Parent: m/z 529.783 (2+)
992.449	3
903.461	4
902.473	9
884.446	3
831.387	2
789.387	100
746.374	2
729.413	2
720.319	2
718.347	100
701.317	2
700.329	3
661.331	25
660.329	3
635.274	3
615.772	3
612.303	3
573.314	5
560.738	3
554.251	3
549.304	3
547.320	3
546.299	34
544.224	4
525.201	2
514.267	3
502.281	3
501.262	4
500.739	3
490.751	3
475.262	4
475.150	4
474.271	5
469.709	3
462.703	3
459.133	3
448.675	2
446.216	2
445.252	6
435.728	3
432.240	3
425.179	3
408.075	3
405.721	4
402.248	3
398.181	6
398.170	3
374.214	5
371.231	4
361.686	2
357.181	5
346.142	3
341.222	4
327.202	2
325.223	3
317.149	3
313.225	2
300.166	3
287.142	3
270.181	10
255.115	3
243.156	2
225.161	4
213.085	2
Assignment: GVIAGDTAGAAR - almost certain, 99%
Chemical formula: C43H75N15O16; Share of listed intensity explained: 65%; Bonds covered: 8 of 11; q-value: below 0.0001; From protein: prephenate dehydratase (pheA, Q57FX7); Location: 123-134; Species: Brucella abortus
Ions assigned: 374.21 [y_4+] | 445.25 [y_5+] | 546.30 [y_6+] | 661.33 [y_7+] | 718.35 [y_8+] | 789.39 [y_9+] | 902.47 [y_10+] | 270.18 [b_3+] | 341.22 [b_4+] | 884.45 [b_11+] | 300.17 [y_3-NH3+] | 701.32 [y_8-NH3+] | 313.23 [a_4+]

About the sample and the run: Taxonomy: Brucella abortus. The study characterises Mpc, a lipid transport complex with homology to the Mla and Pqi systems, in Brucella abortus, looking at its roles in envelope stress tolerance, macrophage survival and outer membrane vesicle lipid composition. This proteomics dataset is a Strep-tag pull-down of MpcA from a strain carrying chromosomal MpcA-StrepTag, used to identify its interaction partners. Enzymatic digestion was performed using trypsin. Spectrometer: timsTOF Pro.